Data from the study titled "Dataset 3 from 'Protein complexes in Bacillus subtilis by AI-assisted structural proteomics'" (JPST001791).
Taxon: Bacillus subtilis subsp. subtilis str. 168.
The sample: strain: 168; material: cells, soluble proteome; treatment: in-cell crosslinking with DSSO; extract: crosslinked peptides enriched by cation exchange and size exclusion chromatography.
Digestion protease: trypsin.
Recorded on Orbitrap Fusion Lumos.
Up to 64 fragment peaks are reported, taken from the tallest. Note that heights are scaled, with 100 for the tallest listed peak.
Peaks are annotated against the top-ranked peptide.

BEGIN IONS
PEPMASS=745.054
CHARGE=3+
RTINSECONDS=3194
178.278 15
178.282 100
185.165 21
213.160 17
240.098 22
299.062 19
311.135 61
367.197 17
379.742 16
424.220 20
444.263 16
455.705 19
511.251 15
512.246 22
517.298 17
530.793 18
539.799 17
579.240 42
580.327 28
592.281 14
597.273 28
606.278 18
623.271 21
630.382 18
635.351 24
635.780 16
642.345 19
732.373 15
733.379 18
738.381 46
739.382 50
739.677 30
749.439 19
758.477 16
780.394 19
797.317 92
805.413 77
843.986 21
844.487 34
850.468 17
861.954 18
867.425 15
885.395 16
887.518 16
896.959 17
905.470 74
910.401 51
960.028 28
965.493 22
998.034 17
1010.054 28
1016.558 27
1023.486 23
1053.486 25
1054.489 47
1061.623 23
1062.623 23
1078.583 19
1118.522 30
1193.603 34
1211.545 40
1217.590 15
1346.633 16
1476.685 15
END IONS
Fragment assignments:
mz,ion
240.098,b(2)
311.135,b(3)
379.742,y(6)(2+)
424.220,b(4)
444.263,y(7)(2+)
511.251,b(5)
517.298,y(4)
630.382,y(5)
739.382,p-NH3(3+)
758.477,y(6)
805.413,y(13)(2+)
861.954,y(14)(2+)
887.518,y(7)
896.959,y(15)-NH3(2+)
905.470,y(15)(2+)
1016.558,y(8)
1118.522,b(10)
1217.590,b(11)
1346.633,b(12)
Best candidate: [-17.0265]-QQALSLHNENVEEKIEQLK
Confidence: 99%
Modifications: cyclisation to pyroglutamate on the N-terminus
Chemical formula: C96H157N27O34
Theoretical neutral mass: 2232.1386 Da
Matched intensity: 31%
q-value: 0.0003
Source protein: Chromosome partition protein Smc (smc, P51834)
Neutral mass: 2232.140 Da